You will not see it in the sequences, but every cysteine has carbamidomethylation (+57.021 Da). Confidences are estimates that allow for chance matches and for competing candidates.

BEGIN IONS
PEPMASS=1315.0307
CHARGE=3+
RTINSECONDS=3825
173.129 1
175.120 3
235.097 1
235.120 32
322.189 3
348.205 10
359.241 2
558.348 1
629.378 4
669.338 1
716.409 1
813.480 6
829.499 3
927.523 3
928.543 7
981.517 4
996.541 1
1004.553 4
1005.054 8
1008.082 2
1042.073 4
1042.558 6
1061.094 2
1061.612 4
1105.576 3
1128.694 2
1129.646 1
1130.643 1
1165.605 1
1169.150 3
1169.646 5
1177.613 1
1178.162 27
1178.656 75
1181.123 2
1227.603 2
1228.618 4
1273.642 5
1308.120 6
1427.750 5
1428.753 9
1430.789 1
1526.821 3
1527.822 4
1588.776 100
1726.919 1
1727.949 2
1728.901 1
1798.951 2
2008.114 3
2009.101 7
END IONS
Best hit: GTNAQVIYSLLPSQDPHLPLASLVSIN(deam)ADNGHLFALR
Confidence: low
Also possible: GTN(deam)AQVIYSLLPSQDPHLPLASLVSINADNGHLFALR (very low); GTNAQ(deam)VIYSLLPSQDPHLPLASLVSINADNGHLFALR (very low); GTNAQVIYSLLPSQ(deam)DPHLPLASLVSINADNGHLFALR (very low)
The fragments leave the site open.
Fragment annotation (top candidate):
1178.656  y22(2+)
348.205  internal PHL
1428.753  y13
1005.054  y19(2+)
2009.101  y19
813.480  y7
1042.558  y9
1169.646  y22-18(2+)
1527.822  y14
629.378  internal PHLPLA
1228.618  y11
175.120  y1
927.523  y8
1798.951  y17
1727.949  y32-17(2+)
359.241  y3
996.541  y19-17(2+)
558.348  internal PHLPL

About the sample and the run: The specimen is from Homo sapiens. Fragmentation mode: HCD.